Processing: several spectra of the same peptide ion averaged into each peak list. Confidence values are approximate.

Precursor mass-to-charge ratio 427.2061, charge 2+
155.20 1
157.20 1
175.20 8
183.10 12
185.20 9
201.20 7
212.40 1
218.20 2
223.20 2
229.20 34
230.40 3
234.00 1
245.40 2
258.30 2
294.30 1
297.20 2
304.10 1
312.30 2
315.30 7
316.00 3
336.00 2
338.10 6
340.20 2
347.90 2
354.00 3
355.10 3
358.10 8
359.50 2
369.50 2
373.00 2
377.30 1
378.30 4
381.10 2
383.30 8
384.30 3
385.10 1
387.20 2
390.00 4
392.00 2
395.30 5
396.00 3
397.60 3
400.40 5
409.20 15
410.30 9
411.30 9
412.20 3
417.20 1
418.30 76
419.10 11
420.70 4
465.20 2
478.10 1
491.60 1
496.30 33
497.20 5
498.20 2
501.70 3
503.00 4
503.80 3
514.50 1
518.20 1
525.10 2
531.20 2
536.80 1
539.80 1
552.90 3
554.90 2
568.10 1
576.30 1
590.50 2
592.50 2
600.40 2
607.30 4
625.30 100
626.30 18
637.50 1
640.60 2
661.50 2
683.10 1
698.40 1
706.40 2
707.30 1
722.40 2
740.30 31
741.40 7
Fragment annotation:
| m/z | ion |
|---|---|
| 175.20 | y1 +R |
| 338.10 | y2 +Y |
| 496.30 | y4 +AS |
| 625.30 | y5 +E |
| 740.30 | y6 +D |
| 229.20 | b2 +ID |
| 358.10 | b3 +E |
| 607.30 | y5-H2O |
| 722.40 | y6-H2O |
| 201.20 | a2 |
| 418.30 | precursor-H2O++ |
| 497.20 | y4 M+1 |
| 626.30 | y5 M+1 |
| 741.40 | y6 M+1 |
Interpretation: IDEASYR
Estimated probability: 95%
Elemental formula: C36H56N10O14 | Explained intensity: 62% | Bond coverage: 5 of 6 | Protein's organism: Schizosaccharomyces pombe | Order not fixed by the main ion series: A4-S5

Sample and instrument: The biological material was derived from Schizosaccharomyces pombe. Fragmentation method: CID. Expect fragment mass errors of up to 0.5 m/z.